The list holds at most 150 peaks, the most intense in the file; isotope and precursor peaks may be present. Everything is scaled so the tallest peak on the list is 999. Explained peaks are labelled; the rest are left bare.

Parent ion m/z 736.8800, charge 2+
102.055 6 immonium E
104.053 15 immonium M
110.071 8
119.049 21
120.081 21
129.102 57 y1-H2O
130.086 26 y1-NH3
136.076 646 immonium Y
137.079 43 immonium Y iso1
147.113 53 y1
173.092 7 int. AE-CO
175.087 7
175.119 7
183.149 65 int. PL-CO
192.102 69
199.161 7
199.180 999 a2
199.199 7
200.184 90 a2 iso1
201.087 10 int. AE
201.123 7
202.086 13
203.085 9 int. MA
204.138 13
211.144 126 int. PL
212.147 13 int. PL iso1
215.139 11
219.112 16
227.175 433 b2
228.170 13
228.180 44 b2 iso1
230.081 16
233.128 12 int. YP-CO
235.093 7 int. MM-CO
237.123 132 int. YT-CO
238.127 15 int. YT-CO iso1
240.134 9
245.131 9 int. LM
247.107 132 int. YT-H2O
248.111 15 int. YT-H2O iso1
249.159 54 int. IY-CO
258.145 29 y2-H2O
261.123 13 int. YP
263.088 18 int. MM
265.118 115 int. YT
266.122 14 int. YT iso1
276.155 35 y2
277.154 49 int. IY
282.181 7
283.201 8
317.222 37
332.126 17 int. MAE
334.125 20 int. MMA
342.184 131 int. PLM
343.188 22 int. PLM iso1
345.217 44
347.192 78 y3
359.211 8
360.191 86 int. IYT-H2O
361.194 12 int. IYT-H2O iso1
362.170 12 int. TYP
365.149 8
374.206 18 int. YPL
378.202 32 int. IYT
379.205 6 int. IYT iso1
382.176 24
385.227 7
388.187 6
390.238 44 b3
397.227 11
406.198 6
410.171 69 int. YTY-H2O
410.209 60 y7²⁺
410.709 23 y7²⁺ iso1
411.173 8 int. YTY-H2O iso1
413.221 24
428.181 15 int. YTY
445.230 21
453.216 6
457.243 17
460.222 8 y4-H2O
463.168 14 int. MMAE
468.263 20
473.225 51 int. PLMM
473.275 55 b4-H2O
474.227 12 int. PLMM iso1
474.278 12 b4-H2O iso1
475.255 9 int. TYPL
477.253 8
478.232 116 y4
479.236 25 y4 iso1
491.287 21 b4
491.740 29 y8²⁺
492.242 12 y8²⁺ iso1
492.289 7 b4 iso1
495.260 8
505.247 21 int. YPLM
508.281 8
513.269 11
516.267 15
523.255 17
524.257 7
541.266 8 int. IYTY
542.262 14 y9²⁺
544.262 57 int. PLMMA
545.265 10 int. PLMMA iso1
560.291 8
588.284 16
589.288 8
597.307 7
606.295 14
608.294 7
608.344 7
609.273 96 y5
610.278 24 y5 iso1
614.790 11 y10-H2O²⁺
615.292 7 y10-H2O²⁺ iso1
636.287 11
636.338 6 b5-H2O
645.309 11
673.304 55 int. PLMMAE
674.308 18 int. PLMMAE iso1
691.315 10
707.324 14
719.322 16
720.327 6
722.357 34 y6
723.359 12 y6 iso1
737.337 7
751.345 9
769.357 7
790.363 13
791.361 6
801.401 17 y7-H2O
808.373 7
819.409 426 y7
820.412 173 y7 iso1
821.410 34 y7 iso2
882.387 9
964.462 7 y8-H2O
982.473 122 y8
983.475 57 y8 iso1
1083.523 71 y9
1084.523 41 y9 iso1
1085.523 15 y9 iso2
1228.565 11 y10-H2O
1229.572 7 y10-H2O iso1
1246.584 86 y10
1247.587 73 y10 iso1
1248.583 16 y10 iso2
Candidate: LIYTYPLMMAEK - firm, 99%
Elemental formula: C69H109N13O18S2
Calculated mass: 1471.7455 Da
Precursor mass error: -0.0 ppm
Explained intensity: 88%
Cleavages seen: 10 of 11
Protein's organism: Aliivibrio salmonicida
Neutral mass: 1471.745 Da

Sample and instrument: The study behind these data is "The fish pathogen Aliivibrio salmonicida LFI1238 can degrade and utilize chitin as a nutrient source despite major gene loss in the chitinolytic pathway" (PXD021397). The sample was sourced from Aliivibrio salmonicida LFI1238. The sample: strain: LFI1238; medium: minimal medium with 1% beta-chitin as sole carbon source; time: mid-exponential phase. Enzyme: trypsin. For these measurements the instrument was Q Exactive and fragmentation was done by HCD.